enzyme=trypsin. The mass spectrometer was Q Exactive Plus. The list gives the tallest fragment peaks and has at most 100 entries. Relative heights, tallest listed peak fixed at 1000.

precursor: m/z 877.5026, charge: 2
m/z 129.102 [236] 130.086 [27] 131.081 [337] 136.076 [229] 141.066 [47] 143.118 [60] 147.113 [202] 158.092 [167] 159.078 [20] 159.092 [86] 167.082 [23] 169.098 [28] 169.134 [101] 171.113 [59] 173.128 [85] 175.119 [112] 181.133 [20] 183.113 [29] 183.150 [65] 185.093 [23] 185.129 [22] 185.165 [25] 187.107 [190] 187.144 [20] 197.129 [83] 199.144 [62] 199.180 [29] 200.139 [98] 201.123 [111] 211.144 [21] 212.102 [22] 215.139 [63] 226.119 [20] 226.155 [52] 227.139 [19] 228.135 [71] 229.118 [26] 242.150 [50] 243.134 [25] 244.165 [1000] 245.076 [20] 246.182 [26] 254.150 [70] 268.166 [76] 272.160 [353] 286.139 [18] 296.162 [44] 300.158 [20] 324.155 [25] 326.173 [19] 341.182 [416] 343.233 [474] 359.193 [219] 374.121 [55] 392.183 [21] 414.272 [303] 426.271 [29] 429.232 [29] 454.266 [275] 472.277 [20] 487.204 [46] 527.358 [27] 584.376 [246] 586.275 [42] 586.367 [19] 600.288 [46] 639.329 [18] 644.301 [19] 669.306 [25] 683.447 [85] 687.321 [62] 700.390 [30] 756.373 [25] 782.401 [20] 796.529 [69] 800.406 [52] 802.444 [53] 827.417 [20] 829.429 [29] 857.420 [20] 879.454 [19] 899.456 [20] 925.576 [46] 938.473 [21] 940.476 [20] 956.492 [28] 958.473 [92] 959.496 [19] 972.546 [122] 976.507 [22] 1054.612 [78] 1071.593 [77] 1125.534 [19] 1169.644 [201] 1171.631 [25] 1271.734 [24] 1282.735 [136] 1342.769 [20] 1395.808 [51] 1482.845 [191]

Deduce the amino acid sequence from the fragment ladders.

Precursor neutral mass is 1752.991 Da (m/z 877.5026, charge state 2+).

y series read C-terminus first; origin at water plus a proton (19.018):
y1 147.113: +128.095 = K
y2 246.182: +99.069 = V
y3 343.233: +97.051 = P
y4 414.272: +71.039 = A
y5 527.358: +113.086 = L/I
y6 584.376: +57.018 = G
y7 683.447: +99.071 = V
y8 796.529: +113.082 = L/I
y9 925.576: +129.047 = E
y10 1054.612: +129.036 = E
y11 1169.644: +115.032 = D
y12 1282.735: +113.091 = L/I
y13 1395.808: +113.073 = L/I
y14 1482.845: +87.037 = S
MH+ exceeds the last y ion by 271.15, corresponding to residues left unassigned

b series | from N-terminus | start H+ (1.007):
b1 159.078: +158.071 = T with the terminal +57.02
b2 272.160: +113.082 = L/I
b3 359.193: +87.033 = S
b4 472.277: +113.084 = L/I
b6 700.390: +228.113 = a gap that may be D + L/I, or E + V, or M + P (this step gives no order)
b7 829.429: +129.039 = E
b8 958.473: +129.044 = E

With a calculated mass of 1752.987 Da, [Carbamidomethyl]-TLSLLDEELVGLAPVK is the matched peptide. Telling L from I takes more than these masses.

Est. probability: 85%
Fragment assignments: 244.165 a2, 343.233 y3, 341.182 b3-18, 272.160 b2, 131.081 a1, 414.272 y4, 454.266 b4-18, 584.376 y6, 129.102 y1-18, 359.193 b3, 147.113 y1, 1169.644 y11, 1482.845 y14, 1282.735 y12, 201.123 int LS, 169.134 int PV-28, 958.473 b8, 173.128 int LS-28, 683.447 y7, 197.129 int PV, 1054.612 y10, 268.166 int APV, 254.150 b2-18, 796.529 y8, 215.139 int EL-28, 143.118 int GL-28, 171.113 int GL, 374.121 int DEE, 1395.808 y13, 242.150 int GLA, 487.204 int LDEE, 925.576 y9, 700.390 b6, 429.232 int SLLD, 829.429 b7, 183.113 int LS-18, 169.098 int AP, 130.086 y1-17, 527.358 y5, 229.118 int LD, 246.182 y2, 243.134 int EL, 185.129 int LA, 159.078 b1, 472.277 b4, 245.076 int DE